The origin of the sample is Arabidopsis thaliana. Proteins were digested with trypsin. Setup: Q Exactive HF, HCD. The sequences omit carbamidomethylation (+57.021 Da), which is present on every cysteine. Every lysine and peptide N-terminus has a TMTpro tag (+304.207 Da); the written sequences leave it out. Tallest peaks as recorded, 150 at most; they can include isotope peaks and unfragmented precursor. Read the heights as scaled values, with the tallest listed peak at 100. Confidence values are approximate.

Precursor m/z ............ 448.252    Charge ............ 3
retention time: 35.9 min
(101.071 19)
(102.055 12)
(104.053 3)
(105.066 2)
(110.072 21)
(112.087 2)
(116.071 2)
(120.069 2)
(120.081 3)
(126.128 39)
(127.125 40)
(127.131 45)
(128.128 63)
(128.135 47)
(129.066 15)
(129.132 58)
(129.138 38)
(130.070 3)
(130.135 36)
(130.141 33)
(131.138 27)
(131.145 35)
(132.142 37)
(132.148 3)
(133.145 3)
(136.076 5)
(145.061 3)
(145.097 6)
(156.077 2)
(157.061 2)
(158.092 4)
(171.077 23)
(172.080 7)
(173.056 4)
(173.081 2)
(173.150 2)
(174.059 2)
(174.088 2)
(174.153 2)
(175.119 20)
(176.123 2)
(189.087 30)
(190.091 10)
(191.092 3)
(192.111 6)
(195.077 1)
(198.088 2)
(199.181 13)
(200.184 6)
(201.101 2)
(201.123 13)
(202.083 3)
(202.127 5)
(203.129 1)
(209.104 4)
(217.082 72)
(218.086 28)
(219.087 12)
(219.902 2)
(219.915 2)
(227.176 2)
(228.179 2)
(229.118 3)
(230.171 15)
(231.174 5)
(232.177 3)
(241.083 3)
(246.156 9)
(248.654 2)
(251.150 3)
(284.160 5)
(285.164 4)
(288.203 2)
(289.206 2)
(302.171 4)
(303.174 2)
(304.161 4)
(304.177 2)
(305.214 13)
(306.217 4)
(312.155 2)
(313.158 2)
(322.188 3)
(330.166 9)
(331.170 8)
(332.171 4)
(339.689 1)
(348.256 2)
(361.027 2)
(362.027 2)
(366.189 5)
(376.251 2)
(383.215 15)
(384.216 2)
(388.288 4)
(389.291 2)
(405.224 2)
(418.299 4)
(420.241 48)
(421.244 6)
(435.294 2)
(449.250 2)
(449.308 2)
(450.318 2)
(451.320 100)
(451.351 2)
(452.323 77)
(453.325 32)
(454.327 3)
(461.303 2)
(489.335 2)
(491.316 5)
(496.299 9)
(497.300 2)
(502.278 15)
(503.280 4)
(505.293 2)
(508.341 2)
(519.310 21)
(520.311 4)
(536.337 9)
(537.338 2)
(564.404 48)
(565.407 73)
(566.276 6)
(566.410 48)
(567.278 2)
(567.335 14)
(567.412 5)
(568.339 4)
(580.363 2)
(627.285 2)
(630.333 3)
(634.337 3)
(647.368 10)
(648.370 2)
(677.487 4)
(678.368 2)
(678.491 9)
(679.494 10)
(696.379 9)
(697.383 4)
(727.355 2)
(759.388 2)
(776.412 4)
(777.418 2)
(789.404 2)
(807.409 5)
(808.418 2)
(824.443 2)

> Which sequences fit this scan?
  DVQEALHAR 99%

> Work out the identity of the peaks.
imm. Q (101.071); imm. E (102.055); imm. H (110.072); imm. R-NH3 (112.087); reporter (126.128); reporter (127.125); reporter (127.131); reporter (128.128); reporter (128.135); reporter (129.132); reporter (129.138); reporter (130.135); reporter (130.141); reporter (131.138); reporter (131.145); reporter (132.142); reporter (132.148); reporter (133.145); y1-NH3 (158.092); y1 (175.119); y1 iso1 (176.123); y3(2+) (192.111); y2 (246.156); y4(2+) (248.654); cleaved tag (305.214); cleaved tag iso1 (306.217); internal-ALH (322.188); y6-H2O(2+) (339.689); y3-NH3 (366.189); y3 (383.215); y3 iso1 (384.216); b1 (420.241); b1 iso1 (421.244); a2 (491.316); y4 (496.299); y4 iso1 (497.300); b2 (519.310); b2 iso1 (520.311); y5 (567.335); y5 iso1 (568.339); b3 (647.368); b3 iso1 (648.370); y6-H2O (678.368); y6 (696.379); y6 iso1 (697.383); b4-NH3 (759.388); b4 (776.412); b4 iso1 (777.418); y7-NH3 (807.409); y7-NH3 iso1 (808.418); y7 (824.443)